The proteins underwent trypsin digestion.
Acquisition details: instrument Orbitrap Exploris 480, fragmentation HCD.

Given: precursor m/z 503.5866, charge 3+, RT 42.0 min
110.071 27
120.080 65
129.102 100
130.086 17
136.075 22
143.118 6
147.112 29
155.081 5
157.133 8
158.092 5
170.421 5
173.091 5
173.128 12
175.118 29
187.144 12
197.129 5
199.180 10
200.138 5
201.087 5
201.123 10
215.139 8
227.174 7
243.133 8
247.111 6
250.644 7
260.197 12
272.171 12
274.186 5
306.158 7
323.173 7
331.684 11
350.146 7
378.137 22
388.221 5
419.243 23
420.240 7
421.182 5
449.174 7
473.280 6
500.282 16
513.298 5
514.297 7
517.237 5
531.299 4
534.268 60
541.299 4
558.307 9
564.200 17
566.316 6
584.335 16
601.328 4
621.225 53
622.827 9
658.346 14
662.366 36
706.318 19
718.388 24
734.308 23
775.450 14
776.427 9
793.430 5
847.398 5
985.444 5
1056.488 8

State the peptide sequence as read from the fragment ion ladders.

With m/z 503.5866 and charge 3+, the precursor has a neutral mass of 1507.738 Da.

y ions in order from the C-terminus, measured from water plus a proton (19.018):
y1 175.118: +156.100 = R
y2 306.158: +131.040 = M
y3 419.243: +113.085 = L/I
y4 534.268: +115.025 = D
y5 662.366: +128.098 = K
y6 775.450: +113.084 = L/I
How far from the last y ion to MH+? 733.30 = residues not identified by this step

b fragments, read from the N-terminus, starting with one proton (1.007):
b? 378.137: +377.130 = residues not identified by this step
b? 449.174: +71.037 = A
b? 564.200: +115.026 = D
b? 621.225: +57.025 = G
b? 734.308: +113.083 = L/I
b? 847.398: +113.090 = L/I

Reading, N- to C-terminus: [377.130]ADGLLKDLMR (unresolved stretches are given as masses). Any L could be I.

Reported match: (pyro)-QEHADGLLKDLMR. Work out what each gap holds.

(pyro)-QEH accounts for the 377.130 gap (calc. 377.134).
Peptide mass: 1507.745 Da (calculated).

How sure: 99%
Matched peaks: 534.268 is y4; 621.225 is b6; 662.366 is y5; 175.118 is y1; 110.071 is immonium H; 734.308 is b7; 419.243 is y3; 378.137 is b3; 706.318 is a7; 564.200 is b5; 775.450 is y6; 331.684 is y5++; 199.180 is int LL-CO; 323.173 is y5-NH3++; 350.146 is a3; 306.158 is y2; 449.174 is b4; 227.174 is int LL; 473.280 is y8++; 566.316 is y10++; 388.221 is y6++; 847.398 is b8; 158.092 is y1-NH3; 517.237 is y4-NH3; 421.182 is a4